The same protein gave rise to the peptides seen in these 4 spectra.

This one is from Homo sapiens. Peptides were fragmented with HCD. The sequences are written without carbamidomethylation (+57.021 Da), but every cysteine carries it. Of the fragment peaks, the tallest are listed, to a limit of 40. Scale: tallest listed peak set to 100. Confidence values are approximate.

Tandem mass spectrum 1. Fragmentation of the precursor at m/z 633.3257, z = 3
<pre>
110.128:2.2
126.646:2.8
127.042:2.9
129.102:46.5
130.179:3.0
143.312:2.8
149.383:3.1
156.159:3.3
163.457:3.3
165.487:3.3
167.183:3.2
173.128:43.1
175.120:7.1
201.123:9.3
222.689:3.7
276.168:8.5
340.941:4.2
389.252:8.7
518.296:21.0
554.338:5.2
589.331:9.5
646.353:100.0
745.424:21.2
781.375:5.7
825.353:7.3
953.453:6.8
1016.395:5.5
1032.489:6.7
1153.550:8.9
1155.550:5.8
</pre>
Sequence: TVKPQGPSADGDVGAELTR
Reliability: 99%
Also possible: nothing close
Peak assignments:
173.128  a2
175.120  y1
201.123  b2
276.168  y2
389.252  y3
518.296  y4
554.338  b5
589.331  y5
646.353  y6
745.424  y7
1032.489  y10
1153.550  b12

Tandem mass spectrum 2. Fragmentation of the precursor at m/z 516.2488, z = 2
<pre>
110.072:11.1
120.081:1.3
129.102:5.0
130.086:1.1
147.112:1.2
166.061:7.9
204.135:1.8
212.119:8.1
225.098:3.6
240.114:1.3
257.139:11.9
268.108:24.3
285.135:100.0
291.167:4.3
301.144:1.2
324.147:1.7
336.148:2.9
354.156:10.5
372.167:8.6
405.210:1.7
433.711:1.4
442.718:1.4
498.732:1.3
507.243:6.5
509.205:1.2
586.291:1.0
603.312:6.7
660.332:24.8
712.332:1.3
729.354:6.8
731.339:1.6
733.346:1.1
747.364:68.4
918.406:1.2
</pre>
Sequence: FHSGPTNSGK
Reliability: 99%
Also possible: nothing close
Peak assignments:
110.072  imm(H)
120.081  imm(F)
129.102  y1-H2O
130.086  y1-NH3
147.112  y1
204.135  y2
225.098  int(HS)
257.139  a2
285.135  b2
291.167  y3
354.156  b3-H2O
372.167  b3
405.210  y4
433.711  y9-H2O++
442.718  y9++
507.243  prec-H2O++
603.312  y6
660.332  y7
729.354  y8-H2O
747.364  y8

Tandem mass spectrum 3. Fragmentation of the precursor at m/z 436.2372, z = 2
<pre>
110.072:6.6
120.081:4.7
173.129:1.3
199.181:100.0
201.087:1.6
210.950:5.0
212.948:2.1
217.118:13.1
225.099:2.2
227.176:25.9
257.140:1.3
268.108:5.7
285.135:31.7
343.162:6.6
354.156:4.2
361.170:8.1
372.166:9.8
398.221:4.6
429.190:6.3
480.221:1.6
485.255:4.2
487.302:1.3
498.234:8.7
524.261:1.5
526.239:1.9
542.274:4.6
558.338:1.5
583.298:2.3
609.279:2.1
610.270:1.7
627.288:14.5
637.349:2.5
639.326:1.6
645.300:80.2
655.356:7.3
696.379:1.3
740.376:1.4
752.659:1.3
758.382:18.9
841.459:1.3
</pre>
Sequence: IIFHSGPT
Reliability: 99%
Also possible: nothing close
Peak assignments:
110.072  imm(H)
120.081  imm(F)
199.181  a2
217.118  y2
225.099  int(HS)
227.176  b2
257.140  int(FH-CO)
285.135  int(FH)
343.162  y4-H2O
354.156  int(FHS-H2O)
361.170  y4
372.166  int(FHS)
398.221  int(IFH)
429.190  int(FHSG)
480.221  y5-H2O
498.234  y5
627.288  y6-H2O
637.349  b6-H2O
645.300  y6
655.356  b6
740.376  y7-H2O
758.382  y7

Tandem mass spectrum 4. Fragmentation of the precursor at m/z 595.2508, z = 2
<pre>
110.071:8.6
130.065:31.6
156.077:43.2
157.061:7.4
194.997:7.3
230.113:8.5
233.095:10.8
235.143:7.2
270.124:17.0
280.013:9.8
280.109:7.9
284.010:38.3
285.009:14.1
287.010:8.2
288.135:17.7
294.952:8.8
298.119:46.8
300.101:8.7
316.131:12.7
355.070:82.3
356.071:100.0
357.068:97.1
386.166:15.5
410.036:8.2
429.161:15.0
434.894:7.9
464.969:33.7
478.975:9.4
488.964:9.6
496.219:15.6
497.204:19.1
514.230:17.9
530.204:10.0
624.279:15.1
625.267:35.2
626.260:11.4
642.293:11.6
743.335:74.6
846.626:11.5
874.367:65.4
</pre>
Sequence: EWMTQQTEH
Reliability: 99%
Also possible: nothing close
Peak assignments:
110.071  imm(H)
156.077  y1
230.113  int(TQ)
233.095  int(MT)
288.135  a2
298.119  b2-H2O
316.131  b2
386.166  y3
429.161  b3-H2O
496.219  y4-H2O
497.204  y4-NH3
514.230  y4
530.204  b4-H2O
624.279  y5-H2O
625.267  y5-NH3
642.293  y5
743.335  y6
874.367  y7

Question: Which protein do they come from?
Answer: ATP-dependent RNA helicase SUPV3L1, mitochondrial (SUPV3L1, Q8IYB8).

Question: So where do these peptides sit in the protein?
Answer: TVKPQGPSADGDVGAELTR (68-86), IIFHSGPT (202-209), FHSGPTNSGK (204-213), EWMTQQTEH (754-762).

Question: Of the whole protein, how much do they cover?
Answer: 40 of 786 residues covered (5%).